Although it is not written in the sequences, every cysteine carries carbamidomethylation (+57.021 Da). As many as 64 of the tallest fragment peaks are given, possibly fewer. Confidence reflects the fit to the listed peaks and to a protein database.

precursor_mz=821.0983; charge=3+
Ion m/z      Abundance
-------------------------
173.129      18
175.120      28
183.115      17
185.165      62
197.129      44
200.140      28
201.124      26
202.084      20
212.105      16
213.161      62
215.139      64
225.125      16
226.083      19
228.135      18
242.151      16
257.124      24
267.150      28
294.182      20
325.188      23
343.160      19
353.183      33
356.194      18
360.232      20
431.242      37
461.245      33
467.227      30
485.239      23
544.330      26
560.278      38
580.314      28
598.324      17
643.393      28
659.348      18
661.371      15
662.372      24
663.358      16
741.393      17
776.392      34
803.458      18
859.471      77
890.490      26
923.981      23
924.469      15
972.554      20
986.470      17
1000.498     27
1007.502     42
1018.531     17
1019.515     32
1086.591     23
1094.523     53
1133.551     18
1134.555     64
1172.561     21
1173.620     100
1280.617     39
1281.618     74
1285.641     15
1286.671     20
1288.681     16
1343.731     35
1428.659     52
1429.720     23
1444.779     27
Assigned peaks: 215.139 = a2 | 225.125 = b2-H2O | 294.182 = y2 | 353.183 = b3-H2O | 356.194 = internal LQN | 431.242 = y3 | 467.227 = b4-H2O | 485.239 = b4 | 544.330 = y4 | 580.314 = b5-H2O | 598.324 = b5 | 643.393 = y5 | 663.358 = y12-H2O 2+ | 741.393 = y6-NH3 | 859.471 = y7 | 923.981 = y16-NH3 2+ | 972.554 = y8 | 1086.591 = y9 | 1173.620 = y10 | 1343.731 = y12 | 1444.779 = y13
Possible sequences:
#1 ELQNIQQYTGISNITDVLHFK (0.99)
Modifications: none; Explained intensity: 35%; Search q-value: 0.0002; Measured neutral mass: 2460.273 Da; Order not fixed by the main ion series: E1-N4, Q6-Y8, G10-I11, T15-D16, F20-K21

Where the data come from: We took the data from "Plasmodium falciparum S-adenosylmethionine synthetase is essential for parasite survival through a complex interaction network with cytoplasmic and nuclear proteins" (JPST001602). Sample details: organism: Plasmodium falciparum; strain: NF54; extract: streptavidin pull-down of biotinylated proteins; method: nanoLC-MS/MS Orbitrap Exploris 480 DDA positive mode. Digestion enzyme: trypsin. MS/MS fragmentation: HCD.